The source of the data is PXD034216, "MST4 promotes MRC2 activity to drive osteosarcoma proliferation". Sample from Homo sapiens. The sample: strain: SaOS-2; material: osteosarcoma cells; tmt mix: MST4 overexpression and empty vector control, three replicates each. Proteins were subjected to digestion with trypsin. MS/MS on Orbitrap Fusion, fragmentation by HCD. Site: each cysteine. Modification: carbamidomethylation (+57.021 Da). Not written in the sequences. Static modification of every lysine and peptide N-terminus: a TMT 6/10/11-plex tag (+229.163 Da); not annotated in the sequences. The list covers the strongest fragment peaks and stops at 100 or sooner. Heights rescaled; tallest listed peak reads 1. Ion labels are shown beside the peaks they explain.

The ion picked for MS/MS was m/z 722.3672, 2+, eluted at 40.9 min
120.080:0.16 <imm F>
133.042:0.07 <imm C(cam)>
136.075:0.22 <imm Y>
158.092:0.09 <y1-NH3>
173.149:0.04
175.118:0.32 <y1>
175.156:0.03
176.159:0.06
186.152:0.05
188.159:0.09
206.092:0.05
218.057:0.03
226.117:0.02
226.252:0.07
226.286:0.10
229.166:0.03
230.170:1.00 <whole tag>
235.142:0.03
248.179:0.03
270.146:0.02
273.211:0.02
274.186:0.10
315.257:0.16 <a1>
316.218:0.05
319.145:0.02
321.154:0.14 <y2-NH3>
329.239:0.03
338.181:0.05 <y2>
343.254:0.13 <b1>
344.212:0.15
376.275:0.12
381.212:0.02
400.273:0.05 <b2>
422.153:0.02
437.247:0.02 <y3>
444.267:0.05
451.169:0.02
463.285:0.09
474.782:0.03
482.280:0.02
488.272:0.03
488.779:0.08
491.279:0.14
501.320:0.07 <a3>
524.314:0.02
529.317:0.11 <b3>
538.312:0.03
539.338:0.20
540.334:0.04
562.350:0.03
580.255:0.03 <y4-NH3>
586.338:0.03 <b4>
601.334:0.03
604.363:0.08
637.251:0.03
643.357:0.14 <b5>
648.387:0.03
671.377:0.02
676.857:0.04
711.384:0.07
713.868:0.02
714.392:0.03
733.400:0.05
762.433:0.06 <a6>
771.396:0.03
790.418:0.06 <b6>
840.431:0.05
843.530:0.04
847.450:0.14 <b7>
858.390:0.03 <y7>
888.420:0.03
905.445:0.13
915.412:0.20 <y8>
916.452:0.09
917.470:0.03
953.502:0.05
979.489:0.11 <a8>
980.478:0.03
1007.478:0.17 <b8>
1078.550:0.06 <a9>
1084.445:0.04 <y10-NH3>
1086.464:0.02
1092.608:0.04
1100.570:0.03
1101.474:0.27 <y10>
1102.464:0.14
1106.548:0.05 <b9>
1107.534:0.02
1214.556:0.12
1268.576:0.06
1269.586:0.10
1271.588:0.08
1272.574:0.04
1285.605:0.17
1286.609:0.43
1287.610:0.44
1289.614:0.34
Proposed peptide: IGEGGFGCVYR
Estimated confidence: 0.99
Formula: C61[13C]4H99N16[15N]O18S | Calculated monoisotopic mass: 1442.7179 Da | Mass error: +1.3 ppm | Backbone bonds with an ion: 10 of 10 | From protein: Interleukin-1 receptor-associated kinase 1 (IRAK1, P51617) | Residues: 218-228 | Observed mass: 1442.720 Da